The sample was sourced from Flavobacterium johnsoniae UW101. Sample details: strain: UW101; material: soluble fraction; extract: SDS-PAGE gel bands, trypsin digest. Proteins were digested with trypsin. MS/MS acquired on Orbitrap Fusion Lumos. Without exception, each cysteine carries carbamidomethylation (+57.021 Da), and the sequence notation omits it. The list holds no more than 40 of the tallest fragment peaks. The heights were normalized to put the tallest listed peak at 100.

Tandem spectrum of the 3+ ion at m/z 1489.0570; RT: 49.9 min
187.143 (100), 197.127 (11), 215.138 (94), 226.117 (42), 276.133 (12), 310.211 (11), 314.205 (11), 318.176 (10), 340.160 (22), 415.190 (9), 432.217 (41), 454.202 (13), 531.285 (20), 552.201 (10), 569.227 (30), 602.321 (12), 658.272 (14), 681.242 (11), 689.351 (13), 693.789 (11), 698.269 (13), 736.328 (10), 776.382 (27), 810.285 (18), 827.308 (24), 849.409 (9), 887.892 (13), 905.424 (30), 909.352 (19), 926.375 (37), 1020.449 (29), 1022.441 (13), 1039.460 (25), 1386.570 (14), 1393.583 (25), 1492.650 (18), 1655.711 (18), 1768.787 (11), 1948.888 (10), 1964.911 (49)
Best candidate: TIVPQNNDEEVLM[Oxidation]EAFQLITAKPVLYVCNVDESSAVNGNK [90%]
PTMs: oxidation on M13
Elemental formula: C193H310N50O67S2
Monoisotopic mass: 4464.1829 Da
Error: -7.5 ppm
Share of listed intensity explained: 74%
Backbone bonds with an ion: 15 of 39
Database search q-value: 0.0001
Protein: Ribosome-binding ATPase YchF (ychF, A5FH20)
Observed mass: 4464.149 Da
Stretches of unproven order: T1-I2, P4-K22, P23-V24, C28-V30, G38-K40
Interpreted peaks:
187.143	a2
197.127	b2-H2O
215.138	b2
226.117	PQ internal
276.133	FQ internal
310.211	IVP internal
314.205	b3
318.176	y3
340.160	PQN internal
415.190	y4-NH3
432.217	y4
454.202	PQNN internal
531.285	y5
569.227	PQNND internal
602.321	y6
689.351	y7
698.269	PQNNDE internal
776.382	y8
905.424	y9
1020.449	y10
1393.583	y13
1492.650	y14
1655.711	y15
1768.787	y16
1964.911	y18